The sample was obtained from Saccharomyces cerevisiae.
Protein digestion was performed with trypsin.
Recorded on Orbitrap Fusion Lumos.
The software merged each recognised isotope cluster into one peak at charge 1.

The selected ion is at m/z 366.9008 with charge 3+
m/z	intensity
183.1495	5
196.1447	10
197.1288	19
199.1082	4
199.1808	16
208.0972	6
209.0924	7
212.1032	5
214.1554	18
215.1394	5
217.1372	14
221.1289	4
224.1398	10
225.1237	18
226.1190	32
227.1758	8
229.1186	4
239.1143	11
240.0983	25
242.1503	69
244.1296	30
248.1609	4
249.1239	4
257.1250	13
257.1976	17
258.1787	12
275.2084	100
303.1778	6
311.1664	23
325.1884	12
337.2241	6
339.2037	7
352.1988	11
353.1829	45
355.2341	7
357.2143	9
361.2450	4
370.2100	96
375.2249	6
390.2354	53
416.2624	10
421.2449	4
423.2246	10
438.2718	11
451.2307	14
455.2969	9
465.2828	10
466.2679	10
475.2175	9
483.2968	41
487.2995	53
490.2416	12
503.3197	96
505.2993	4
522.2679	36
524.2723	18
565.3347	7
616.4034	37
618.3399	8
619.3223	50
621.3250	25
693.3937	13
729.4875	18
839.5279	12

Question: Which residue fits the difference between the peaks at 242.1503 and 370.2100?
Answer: The match is glutamine (Q): gap 128.0597, residue mass 128.0586.

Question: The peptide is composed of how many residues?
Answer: It has 9 residues.

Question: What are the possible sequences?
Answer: LQQLILDKK, probability 0.98

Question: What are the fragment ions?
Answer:
* 199.18 = int LI-CO
* 214.16 = a2
* 224.14 = b2-H2O
* 225.12 = b2-NH3
* 227.18 = int LI
* 229.12 = int LD
* 242.15 = b2
* 244.13 = int DK
* 257.13 = int QQ
* 257.20 = y2-H2O
* 258.18 = y2-NH3
* 275.21 = y2
* 352.20 = b3-H2O
* 353.18 = b3-NH3
* 355.23 = int QLI
* 357.21 = int LDK
* 370.21 = b3
* 390.24 = y3
* 455.30 = a4
* 465.28 = b4-H2O
* 466.27 = b4-NH3
* 483.30 = b4
* 503.32 = y4
* 616.40 = y5
* 729.49 = y6

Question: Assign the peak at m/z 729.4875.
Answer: The m/z 729.4875 peak is y6, meaning the last 6 residues (LILDKK), charge 1+.